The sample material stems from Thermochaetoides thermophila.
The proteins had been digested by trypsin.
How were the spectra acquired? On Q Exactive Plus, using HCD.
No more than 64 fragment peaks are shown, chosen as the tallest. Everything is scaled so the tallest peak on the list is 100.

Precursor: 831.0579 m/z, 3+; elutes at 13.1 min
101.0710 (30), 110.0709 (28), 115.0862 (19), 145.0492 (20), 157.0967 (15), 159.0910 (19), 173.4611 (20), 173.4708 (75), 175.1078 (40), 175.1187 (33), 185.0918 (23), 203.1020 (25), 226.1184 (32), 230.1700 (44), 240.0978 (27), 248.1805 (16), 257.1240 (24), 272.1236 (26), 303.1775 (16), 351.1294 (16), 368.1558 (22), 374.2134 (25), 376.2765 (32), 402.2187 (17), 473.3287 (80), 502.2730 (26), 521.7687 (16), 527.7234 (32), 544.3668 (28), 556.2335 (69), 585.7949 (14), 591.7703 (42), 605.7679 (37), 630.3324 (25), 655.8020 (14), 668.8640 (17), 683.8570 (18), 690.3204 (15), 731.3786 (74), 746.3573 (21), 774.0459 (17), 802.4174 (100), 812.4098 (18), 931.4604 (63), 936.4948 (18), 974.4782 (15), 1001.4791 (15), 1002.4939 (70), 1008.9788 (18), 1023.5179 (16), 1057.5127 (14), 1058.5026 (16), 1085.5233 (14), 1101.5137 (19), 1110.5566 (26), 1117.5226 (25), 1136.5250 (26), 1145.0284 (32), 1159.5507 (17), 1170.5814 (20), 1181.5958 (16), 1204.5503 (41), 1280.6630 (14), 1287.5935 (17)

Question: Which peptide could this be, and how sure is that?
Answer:
1. TTSWNRPTGTGQSDAEATQQAQR (very high, 99%)

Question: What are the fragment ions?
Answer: Imm-Q at 101.07; Imm-W at 159.09; a2 at 175.11; y1 at 175.12; b2-H2O at 185.09; b2 at 203.10; QQ internal at 257.12; b3-H2O at 272.12; y2 at 303.18; y3 at 374.21; y4 at 502.27; y5 at 630.33; y6 at 731.38; b6 at 746.36; y7 at 802.42; y8 at 931.46; b9 at 1001.48; y9 at 1002.49; y20²⁺ at 1101.51; y10 at 1117.52; y21-NH3²⁺ at 1136.53; y21²⁺ at 1145.03; b11 at 1159.55; y11 at 1204.55; b12 at 1287.59

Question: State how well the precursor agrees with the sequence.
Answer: Theoretical m/z = 831.0567, thus error = +1.4 ppm.

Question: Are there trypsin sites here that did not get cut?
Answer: No, none.

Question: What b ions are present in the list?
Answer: b2, b6, b9, b11 and b12.

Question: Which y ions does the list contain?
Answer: y1, y2, y3, y4, y5, y6, y7, y8, y9, y10, y11, y20 and y21.